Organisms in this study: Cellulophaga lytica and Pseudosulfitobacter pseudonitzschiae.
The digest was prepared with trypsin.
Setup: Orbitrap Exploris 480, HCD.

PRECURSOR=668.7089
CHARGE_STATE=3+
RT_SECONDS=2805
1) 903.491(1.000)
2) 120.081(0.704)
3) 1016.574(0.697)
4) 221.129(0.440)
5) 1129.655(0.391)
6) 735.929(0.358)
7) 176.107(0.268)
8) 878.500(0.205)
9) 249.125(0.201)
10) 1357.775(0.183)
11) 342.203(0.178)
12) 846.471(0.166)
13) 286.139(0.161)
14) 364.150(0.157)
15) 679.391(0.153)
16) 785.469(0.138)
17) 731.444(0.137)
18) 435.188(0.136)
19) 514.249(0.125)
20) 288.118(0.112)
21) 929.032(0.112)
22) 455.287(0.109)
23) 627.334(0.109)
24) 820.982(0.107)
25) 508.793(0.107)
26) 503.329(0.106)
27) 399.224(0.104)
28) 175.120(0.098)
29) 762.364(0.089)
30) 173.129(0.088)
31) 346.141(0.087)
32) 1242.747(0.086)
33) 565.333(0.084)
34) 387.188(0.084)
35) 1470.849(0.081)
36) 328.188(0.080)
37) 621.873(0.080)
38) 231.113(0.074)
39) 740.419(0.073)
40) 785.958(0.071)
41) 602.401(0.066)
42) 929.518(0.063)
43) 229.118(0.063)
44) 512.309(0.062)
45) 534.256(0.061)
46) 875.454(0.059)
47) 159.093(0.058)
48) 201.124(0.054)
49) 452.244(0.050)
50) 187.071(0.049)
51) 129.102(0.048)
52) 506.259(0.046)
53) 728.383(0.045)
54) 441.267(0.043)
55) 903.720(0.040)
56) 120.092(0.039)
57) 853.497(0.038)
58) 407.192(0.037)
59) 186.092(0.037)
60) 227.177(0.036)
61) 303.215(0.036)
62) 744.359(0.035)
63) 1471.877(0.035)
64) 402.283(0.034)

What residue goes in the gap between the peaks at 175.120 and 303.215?
gap=128.095; residue=lysine (K); residue mass=128.095

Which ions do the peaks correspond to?
y1 +R	175.120
y2 +K	303.215
y3 +V	402.283
y4 +T	503.329
y5 +V	602.401
y6 +E	731.444
y7 +D	846.471
y8 +G	903.491
y8++	452.244
y9 +L	1016.574
y9++	508.793
y10 +I	1129.655
y10++	565.333
y11 +I	1242.747
y11++	621.873
y12 +D	1357.775
y12++	679.391
y13 +L	1470.849
y13++	735.929
y14++ +V	785.469
y15++ +A	820.982
y16++ +D	878.500
y17++ +T	929.032
b2 +FT	249.125
b3 +D	364.150
b4 +A	435.188
b5 +V	534.256
b7 +LD	762.364
b8 +I	875.454
b2-H2O	231.113
b3-H2O	346.141
b7-H2O	744.359
a2	221.129
a4	407.192
a5	506.259
int. VT-CO	173.129
int. DA	187.071
int. VT	201.124
int. II	227.177
int. LD	229.118
int. DAV	286.139
int. TDA	288.118
int. VLD	328.188
int. LDI	342.203
int. TDAV	387.188
int. DAVL	399.224
int. LDII	455.287
imm F	120.081

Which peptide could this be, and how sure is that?
- FTDAVLDIILGDEVTVKR	0.99

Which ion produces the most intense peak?
m/z 903.491 represents y8, namely the last 8 residues (GDEVTVKR), charge 1+.

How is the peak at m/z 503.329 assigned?
That peak, m/z 503.329, is y4: the last 4 residues (TVKR), charge 1+.

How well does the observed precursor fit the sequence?
The deviation from the calculated m/z of 668.7052 is +5.5 ppm.

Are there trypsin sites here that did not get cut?
Uncut after K17; total 1.